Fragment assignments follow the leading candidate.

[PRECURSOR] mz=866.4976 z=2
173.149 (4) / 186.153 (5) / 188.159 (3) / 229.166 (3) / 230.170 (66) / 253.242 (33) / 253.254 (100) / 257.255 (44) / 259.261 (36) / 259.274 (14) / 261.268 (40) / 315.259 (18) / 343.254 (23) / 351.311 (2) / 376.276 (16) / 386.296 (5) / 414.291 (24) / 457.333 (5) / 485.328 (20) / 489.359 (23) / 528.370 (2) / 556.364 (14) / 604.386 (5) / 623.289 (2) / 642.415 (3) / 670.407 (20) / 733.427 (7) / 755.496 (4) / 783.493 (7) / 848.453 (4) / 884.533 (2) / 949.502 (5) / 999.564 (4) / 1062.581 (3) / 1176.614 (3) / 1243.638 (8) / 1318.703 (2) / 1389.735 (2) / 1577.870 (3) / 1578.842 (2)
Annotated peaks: [(376.276, "y1"), (489.359, "y2"), (604.386, "y3"), (733.427, "y4"), (848.453, "y5"), (949.502, "y6"), (1062.581, "y7"), (1318.703, "y10"), (1389.735, "y11"), (343.254, "b1"), (414.291, "b2"), (485.328, "b3"), (556.364, "b4"), (670.407, "b5"), (783.493, "b6"), (884.533, "b7"), (999.564, "b8"), (1243.638, "b10"), (315.259, "a1"), (386.296, "a2"), (457.333, "a3"), (528.370, "a4"), (642.415, "a5"), (755.496, "a6"), (230.170, "cleaved tag")]
Interpretation: (+229.16)-LAAANLTDEDIK(+229.16) (confidence 99%)
Molecular formula: C70[13C]8H132N16[15N]2O25 | Calculated mass: 1730.9820 Da | Precursor mass error: -0.8 ppm | Matched intensity: 50% | Cleavages seen: 11 of 11 | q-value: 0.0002 | Protein: DNA replication licensing factor MCM2 (MGAL_10B053818, A0A8B6EC17) | Position in protein: 439-450 | Protein's organism: Mytilus galloprovincialis | Measured neutral mass: 1730.981 Da

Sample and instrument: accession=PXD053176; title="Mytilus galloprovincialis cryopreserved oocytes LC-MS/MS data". Source organism: Mytilus galloprovincialis. Recorded for this sample: material: oocytes; multiplexed conditions: seawater control, DMSO 1.5 M, ethylene glycol 1.5 M, each cryoprotectant with flash freezing or monitored slow freezing; fraction: 3. Enzymatic digestion was performed using trypsin. Instrument = LTQ Orbitrap Elite.